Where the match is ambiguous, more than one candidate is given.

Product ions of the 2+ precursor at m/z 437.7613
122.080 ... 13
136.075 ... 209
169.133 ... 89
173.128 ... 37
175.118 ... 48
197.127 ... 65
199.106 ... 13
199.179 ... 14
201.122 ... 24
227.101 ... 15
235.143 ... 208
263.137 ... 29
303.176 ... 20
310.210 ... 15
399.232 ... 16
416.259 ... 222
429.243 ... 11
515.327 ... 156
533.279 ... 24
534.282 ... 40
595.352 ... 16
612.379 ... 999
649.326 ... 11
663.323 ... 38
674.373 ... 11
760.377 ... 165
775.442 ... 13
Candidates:
- VYPVLQR (confidence 98%)
Modifications: none
Calculated mass: 873.5072 Da
Order not shown by the fragments: none
Ion assignments:
y1	175.118
y2	303.176
y3	416.259
y4	515.327
y5	612.379
y6	775.442
b2	263.137
y3-17	399.232
y5-17	595.352
a2	235.143
precursor-17^2	429.243
internal PV-28	169.133
internal PV	197.127
internal PVL	310.210
imm(Y)	136.075

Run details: Organism(s): Arabidopsis thaliana. The digest was prepared with trypsin. Run on Q Exactive. Fragment m/z values are singly charged equivalents where a charge could be assigned, and as recorded otherwise.